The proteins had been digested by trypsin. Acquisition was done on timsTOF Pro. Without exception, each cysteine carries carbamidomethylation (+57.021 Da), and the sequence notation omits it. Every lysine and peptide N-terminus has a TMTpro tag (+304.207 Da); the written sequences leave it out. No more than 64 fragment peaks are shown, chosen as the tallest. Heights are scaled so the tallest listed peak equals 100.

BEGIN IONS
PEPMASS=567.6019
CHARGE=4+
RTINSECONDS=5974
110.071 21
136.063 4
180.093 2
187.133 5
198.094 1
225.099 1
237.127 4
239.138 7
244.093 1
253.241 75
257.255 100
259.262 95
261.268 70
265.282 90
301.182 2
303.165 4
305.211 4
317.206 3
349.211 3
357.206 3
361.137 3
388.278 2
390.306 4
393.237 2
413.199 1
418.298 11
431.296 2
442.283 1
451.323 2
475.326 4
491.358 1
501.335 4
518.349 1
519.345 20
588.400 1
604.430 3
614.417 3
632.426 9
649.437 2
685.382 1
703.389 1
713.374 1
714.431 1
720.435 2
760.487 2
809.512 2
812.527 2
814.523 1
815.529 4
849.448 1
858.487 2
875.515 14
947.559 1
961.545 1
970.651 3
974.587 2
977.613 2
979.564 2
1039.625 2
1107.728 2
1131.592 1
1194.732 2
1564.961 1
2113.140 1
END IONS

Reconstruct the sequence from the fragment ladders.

Neutral mass 2266.378 Da (precursor m/z 567.6019, 4+).

y series | from C-terminus | start H2O + H+ (19.018):
y1 451.323: +432.305 = K(+304.21)
y3 970.651: +519.328 = a gap consistent with K(+304.21) + S
y4 1107.728: +137.077 = H
Subtract the last y ion from the whole peptide (MH+): 1159.66 = a gap of unknown composition

b fragments, read from the N-terminus, starting with one proton (1.007):
b1 418.298: +417.291 = L/I with the terminal +304.21
b2 519.345: +101.047 = T
b3 632.426: +113.081 = L/I
b4 760.487: +128.061 = Q
b5 875.515: +115.028 = D
b6 974.587: +99.072 = V

b 974.587 plus y 1107.728 differs from the neutral mass plus two protons by 186.08 = a gap consistent with W, or A + D, or E + G

Result: LTLQDV[186.08 Da]H[519.328 Da]K, incomplete where a mass is shown. Each L may be isoleucine.

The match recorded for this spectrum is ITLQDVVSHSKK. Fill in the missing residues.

VS accounts for the 186.08 gap (calc. 186.100).
SK(tmtpro) accounts for the 519.328 gap (calc. 519.334).
Total: 2266.383 Da calculated, 2266.378 Da from the precursor.

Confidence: near certain
Peak labels: 110.07 (Imm-H), 390.31 (a1+), 418.30 (b1+), 451.32 (y1+), 491.36 (a2+), 501.34 (b2-H2O+), 519.35 (b2+), 604.43 (a3+), 614.42 (b3-H2O+), 632.43 (b3+), 760.49 (b4+), 858.49 (b5-NH3+), 875.52 (b5+), 970.65 (y3+), 974.59 (b6+), 1107.73 (y4+), 1194.73 (y5+)